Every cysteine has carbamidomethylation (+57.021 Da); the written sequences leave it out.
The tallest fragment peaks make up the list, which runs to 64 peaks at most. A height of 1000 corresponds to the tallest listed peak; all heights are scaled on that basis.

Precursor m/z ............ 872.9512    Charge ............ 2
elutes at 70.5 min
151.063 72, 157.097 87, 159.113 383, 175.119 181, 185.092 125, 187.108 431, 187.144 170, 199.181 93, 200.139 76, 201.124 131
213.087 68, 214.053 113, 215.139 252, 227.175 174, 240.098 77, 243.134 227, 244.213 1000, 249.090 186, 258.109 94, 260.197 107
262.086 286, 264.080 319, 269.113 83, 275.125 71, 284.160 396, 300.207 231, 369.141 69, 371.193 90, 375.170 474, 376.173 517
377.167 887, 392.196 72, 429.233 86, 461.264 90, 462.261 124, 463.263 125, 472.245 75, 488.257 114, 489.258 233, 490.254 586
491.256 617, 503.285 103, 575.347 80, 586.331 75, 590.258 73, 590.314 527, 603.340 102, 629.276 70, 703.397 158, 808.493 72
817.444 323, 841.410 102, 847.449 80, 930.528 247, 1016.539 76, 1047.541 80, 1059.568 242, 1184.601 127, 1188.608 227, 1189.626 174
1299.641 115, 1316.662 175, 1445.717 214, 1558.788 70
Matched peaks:
m/z 260.197: y2+
m/z 503.285: y4+
m/z 590.314: y5+
m/z 703.397: y6+
m/z 817.444: y7+
m/z 930.528: y8+
m/z 1059.568: y9+
m/z 1188.608: y10+
m/z 1316.662: y11+
m/z 1445.717: y12+
m/z 1558.788: y13+
m/z 187.108: b2+
m/z 429.233: b4+
m/z 1299.641: y11-NH3+
m/z 159.113: a2+
m/z 371.193: int(LEQ)
Top hit: SVLEQEEINISNEIK
Certainty: near certain, 99%
Also possible: nothing close
Elemental formula: C74H125N19O29
Mass error: -0.7 ppm
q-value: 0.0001
Protein: Uncharacterized protein (EHI_008020, C4LYD8)
Observed mass: 1743.888 Da

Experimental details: The sample is from Entamoeba histolytica HM-1:IMSS. Sample details: strain: HM-1:IMSS; material: trophozoites; genotype: HA-EhRacM overexpression; treatment: DSP crosslinking; medium: BIS medium; extract: anti-HA co-immunoprecipitation eluate. Digest: trypsin. The instrument was Orbitrap Fusion Lumos.